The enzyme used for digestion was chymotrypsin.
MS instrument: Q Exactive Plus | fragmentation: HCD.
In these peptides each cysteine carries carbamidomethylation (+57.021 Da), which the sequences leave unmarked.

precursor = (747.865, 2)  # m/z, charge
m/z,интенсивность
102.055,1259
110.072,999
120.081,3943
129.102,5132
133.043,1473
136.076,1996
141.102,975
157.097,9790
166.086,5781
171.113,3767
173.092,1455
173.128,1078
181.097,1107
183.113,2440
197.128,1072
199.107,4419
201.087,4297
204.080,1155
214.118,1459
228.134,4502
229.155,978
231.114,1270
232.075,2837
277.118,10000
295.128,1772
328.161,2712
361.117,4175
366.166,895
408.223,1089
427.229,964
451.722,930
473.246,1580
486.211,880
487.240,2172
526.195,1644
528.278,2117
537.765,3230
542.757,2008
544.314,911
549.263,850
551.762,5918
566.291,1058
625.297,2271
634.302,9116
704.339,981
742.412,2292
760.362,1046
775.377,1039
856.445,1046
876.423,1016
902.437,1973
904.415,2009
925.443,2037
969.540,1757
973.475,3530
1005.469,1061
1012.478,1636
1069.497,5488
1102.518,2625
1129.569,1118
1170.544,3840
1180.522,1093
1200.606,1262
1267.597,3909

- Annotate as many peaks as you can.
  {"102.055": "imm. E", "120.081": "imm. F", "129.102": "a2", "133.043": "imm. C(cam)", "157.097": "b2", "166.086": "y1", "171.113": "internal PT-CO", "173.092": "internal AE-CO", "181.097": "internal PT-H2O", "199.107": "internal PT", "201.087": "internal AE", "204.080": "internal CA-CO", "228.134": "b3", "232.075": "internal CA", "277.118": "y2-H2O", "295.128": "y2", "361.117": "internal CAE", "366.166": "y3", "408.223": "b5-H2O", "526.195": "y4", "528.278": "internal PTGSGK", "625.297": "y12-H2O++", "634.302": "y12++", "856.445": "b10", "925.443": "y8", "969.540": "b11", "1012.478": "y9", "1069.497": "y10", "1129.569": "b12", "1170.544": "y11", "1200.606": "b13", "1267.597": "y12"}

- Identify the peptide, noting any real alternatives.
  VGAPTGSGKTICAEF (99%)